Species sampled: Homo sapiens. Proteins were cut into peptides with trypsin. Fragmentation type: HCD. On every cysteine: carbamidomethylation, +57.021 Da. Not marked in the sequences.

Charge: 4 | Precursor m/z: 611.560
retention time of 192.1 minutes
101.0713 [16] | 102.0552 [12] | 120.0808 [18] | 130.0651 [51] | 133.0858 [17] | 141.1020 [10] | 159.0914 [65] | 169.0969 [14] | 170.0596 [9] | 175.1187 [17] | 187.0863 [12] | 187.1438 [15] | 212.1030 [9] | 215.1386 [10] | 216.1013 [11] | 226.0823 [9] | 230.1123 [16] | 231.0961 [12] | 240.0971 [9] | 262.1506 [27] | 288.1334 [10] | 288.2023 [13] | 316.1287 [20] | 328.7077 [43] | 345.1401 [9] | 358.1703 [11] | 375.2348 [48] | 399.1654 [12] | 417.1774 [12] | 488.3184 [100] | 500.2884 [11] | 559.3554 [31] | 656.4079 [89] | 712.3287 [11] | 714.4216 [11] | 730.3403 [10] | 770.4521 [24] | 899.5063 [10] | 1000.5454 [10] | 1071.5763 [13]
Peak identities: 175.1187 y1 | 262.1506 y2 | 375.2348 y3 | 488.3184 y4 | 559.3554 y5 | 656.4079 y6 | 328.7077 y6(2+) | 770.4521 y7 | 1000.5454 y9 | 1071.5763 y10 | 316.1287 b2 | 417.1774 b3 | 730.3403 b6 | 399.1654 b3-18 | 712.3287 b6-18 | 288.1334 a2 | 141.1020 int. PA-28 | 169.0969 int. PA | 187.1438 int. TI-28 | 212.1030 int. NP | 215.1386 int. TI | 230.1123 int. TQ | 231.0961 int. ET | 345.1401 int. TEN | 358.1703 int. TQQ | 101.0713 Imm-Q | 102.0552 Imm-E | 159.0914 Imm-W
Likeliest peptide: WETIEAWTQQVATENPALISR - 99%
Modifications: none; Calculated mass: 2442.2179 Da; Bond coverage: 12 of 20; Protein match: Carboxypeptidase B (CPB1, P15086); Protein positions: 122-142; Residues the ladder does not order: W1-E2, I4-A6, W7-V11, T13-E14